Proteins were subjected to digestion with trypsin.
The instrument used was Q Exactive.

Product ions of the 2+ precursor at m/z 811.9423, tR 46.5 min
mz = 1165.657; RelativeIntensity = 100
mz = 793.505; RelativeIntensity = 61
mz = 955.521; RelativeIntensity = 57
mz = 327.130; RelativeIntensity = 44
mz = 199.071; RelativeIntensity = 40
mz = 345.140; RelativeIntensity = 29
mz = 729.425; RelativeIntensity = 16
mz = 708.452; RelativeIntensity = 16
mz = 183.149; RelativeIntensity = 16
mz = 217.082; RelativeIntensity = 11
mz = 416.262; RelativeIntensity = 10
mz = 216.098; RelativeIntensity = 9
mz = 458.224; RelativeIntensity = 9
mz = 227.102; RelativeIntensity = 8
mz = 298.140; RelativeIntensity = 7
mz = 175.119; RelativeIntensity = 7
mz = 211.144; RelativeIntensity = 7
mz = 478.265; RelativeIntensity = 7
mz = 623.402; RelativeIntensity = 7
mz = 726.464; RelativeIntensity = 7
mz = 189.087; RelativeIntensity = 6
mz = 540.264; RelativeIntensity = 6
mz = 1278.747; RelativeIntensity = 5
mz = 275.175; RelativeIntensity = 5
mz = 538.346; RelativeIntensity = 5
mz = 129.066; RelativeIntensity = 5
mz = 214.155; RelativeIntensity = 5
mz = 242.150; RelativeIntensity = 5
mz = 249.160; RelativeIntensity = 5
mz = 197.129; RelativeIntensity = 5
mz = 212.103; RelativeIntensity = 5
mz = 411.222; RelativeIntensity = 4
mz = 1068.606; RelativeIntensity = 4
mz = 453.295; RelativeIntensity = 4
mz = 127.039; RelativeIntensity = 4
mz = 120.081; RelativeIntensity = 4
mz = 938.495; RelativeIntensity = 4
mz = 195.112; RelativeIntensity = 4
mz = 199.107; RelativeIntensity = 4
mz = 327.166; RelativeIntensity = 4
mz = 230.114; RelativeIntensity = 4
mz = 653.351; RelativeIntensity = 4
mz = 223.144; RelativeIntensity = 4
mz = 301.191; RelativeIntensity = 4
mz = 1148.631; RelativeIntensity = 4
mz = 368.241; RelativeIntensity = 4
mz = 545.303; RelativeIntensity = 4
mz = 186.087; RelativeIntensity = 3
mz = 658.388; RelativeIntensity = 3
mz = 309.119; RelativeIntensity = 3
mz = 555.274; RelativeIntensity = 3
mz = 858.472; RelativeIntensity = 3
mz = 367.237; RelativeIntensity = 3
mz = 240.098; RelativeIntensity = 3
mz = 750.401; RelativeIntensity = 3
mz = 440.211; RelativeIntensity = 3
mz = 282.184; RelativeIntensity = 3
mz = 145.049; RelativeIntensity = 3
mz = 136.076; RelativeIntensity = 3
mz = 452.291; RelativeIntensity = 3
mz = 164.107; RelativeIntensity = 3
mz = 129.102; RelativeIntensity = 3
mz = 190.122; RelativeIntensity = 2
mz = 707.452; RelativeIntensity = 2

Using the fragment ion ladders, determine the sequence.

Precursor m/z 811.9423 at 2+ works out to 1621.870 Da neutral mass.

From a start of water plus a proton (19.018), the y ions read from the C-terminal end:
y1 175.119: +156.101 = R
y3 416.262: +241.143 = possibly L/I + Q (order not shown)
y4 545.303: +129.041 = E
y5 658.388: +113.085 = L/I
y6 729.425: +71.037 = A
y7 858.472: +129.047 = E
y8 955.521: +97.049 = P
y9 1068.606: +113.085 = L/I
y10 1165.657: +97.051 = P
y11 1278.747: +113.090 = L/I
MH+ minus the last y ion: 344.13 = an unresolved gap

b ladder from the N-terminus, baseline proton = 1.007:
b2 217.082: +216.075 = possibly C + L/I, or D + T, or E + S (order not shown)
b3 345.140: +128.058 = Q
b4 458.224: +113.084 = L/I
b5 555.274: +97.050 = P

These steps get as far as <216.075>QLPLPEALE<241.143>R, leaving the gaps open. Mass does not tell L from I, so L stands for either.

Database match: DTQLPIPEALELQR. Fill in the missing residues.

216.075 Da is DT, whose residues add up to 216.075.
241.143 Da is LQ, whose residues add up to 241.143.
Whole peptide: calculated 1621.868 Da, measured 1621.870.

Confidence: very strong
Identified fragments: [(175.119, "y1 +R"), (416.262, "y3 +LQ"), (545.303, "y4 +E"), (658.388, "y5 +L"), (729.425, "y6 +A"), (858.472, "y7 +E"), (955.521, "y8 +P"), (478.265, "y8++"), (1068.606, "y9 +I"), (1165.657, "y10 +P"), (1278.747, "y11 +L"), (217.082, "b2 +DT"), (345.140, "b3 +Q"), (458.224, "b4 +L"), (555.274, "b5 +P"), (938.495, "y8-NH3"), (1148.631, "y10-NH3"), (199.071, "b2-H2O"), (327.130, "b3-H2O"), (440.211, "b4-H2O"), (189.087, "a2"), (183.149, "internal LP-CO"), (199.107, "internal PE-CO"), (211.144, "internal LP"), (212.103, "internal TQ-H2O"), (214.155, "internal QL-CO"), (227.102, "internal PE"), (230.114, "internal TQ"), (242.150, "internal QL"), (298.140, "internal PEA"), (411.222, "internal IPEA"), (540.264, "internal PEALE"), (653.351, "internal PEALEL")]